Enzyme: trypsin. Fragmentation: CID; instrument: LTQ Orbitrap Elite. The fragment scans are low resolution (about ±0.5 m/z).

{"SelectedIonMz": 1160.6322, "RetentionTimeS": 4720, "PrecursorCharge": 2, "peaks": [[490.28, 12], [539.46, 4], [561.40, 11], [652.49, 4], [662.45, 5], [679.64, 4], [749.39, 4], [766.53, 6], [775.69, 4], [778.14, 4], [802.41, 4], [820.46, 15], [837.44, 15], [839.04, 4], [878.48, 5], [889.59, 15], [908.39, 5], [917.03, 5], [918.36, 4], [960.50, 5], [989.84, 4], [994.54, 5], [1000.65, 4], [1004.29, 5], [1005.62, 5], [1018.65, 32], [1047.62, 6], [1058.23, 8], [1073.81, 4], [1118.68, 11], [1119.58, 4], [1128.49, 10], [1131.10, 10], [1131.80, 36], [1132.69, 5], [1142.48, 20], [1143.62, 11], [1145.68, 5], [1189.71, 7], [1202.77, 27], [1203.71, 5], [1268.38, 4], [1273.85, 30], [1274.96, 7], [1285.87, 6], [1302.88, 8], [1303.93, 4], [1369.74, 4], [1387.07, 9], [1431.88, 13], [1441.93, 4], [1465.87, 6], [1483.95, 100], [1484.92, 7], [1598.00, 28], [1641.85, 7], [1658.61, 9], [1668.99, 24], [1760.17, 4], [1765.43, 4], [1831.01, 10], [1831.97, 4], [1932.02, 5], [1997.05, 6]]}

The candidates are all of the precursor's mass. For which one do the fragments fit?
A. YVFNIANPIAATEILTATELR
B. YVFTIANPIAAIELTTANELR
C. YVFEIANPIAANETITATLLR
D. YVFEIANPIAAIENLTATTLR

D; YVFEIANPIAAIENLTATTLR. Ion matches (b and y): 1 for A, 2 for B, 14 for C and 25 for D.

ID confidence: 99%
Matched peaks: {"y4": 490.28, "b4": 539.46, "y5": 561.40, "b5": 652.49, "y6": 662.45, "y7": 775.69, "b7-NH3": 820.46, "b7": 837.44, "y8": 889.59, "y9-H2O": 1000.65, "y9": 1018.65, "b9": 1047.62, "b10": 1118.68, "b10 isotope": 1119.58, "y10": 1131.80, "y10 isotope": 1132.69, "b11": 1189.71, "y11": 1202.77, "y11 isotope": 1203.71, "y12": 1273.85, "y12 isotope": 1274.96, "b12-NH3": 1285.87, "b12": 1302.88, "b12 isotope": 1303.93, "y13": 1387.07, "b13": 1431.88, "y14-H2O": 1465.87, "y14": 1483.95, "y14 isotope": 1484.92, "y15": 1598.00, "b15-NH3": 1641.85, "y16": 1668.99, "b16": 1760.17, "b17": 1831.01, "b17 isotope": 1831.97, "b18": 1932.02}